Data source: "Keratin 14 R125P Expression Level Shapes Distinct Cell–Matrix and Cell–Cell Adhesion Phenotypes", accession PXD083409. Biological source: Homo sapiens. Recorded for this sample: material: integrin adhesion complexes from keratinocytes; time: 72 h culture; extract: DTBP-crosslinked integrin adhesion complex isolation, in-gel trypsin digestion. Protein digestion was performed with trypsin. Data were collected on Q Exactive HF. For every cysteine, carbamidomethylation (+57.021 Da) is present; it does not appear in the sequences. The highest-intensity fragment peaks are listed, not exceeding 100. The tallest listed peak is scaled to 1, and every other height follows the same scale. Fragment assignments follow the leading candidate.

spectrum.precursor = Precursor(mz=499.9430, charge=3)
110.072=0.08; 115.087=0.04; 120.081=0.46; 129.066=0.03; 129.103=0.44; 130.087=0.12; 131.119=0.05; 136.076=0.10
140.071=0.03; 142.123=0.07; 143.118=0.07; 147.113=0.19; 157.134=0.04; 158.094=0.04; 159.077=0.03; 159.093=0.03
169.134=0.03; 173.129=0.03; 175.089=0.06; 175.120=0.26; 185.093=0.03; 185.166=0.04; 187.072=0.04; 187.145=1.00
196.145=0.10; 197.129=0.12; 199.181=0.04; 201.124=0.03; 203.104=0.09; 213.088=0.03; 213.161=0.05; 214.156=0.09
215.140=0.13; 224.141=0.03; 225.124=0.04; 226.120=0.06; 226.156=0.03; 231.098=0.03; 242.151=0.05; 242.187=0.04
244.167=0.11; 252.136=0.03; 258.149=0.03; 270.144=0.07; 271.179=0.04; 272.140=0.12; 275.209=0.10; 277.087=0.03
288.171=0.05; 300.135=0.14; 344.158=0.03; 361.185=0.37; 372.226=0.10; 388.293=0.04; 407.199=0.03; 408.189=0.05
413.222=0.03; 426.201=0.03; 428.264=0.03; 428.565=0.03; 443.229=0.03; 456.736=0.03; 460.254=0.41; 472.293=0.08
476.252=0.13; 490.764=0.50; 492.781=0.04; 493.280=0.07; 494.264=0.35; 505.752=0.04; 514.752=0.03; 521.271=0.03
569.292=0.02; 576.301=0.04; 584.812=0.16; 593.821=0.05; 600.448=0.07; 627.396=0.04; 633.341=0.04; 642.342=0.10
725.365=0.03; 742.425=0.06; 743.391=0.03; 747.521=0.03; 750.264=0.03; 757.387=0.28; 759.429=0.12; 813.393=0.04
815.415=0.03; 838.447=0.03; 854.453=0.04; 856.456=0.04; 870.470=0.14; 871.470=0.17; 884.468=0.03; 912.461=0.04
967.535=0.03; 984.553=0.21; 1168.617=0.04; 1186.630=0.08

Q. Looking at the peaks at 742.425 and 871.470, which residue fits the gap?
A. The gap equals 129.045 and corresponds to glutamate (E), which has a residue mass of 129.043.

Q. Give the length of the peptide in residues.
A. 12 residues long.

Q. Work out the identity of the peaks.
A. {"y1-H2O": 129.103, "y1-NH3": 130.087, "y1": 147.113, "imm W": 159.093, "a2": 187.145, "b2-H2O": 197.129, "b2": 215.140, "y2-NH3": 258.149, "y3": 372.226, "int IPW(ox)": 413.222, "y10^3": 428.565, "y8^2": 492.781, "p-NH3^3": 494.264, "b8-NH3^2": 505.752, "y9-H2O^2": 584.812, "y9^2": 593.821, "y5": 627.396, "y10-H2O^2": 633.341, "y10^2": 642.342, "y6": 742.425, "int PW(ox)LEDR": 813.393, "y7": 871.470, "y8-NH3": 967.535, "y8": 984.553, "y9-H2O": 1168.617, "y9": 1186.630}

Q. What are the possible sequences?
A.
  TIPW(ox)LEDRVPQK (0.90)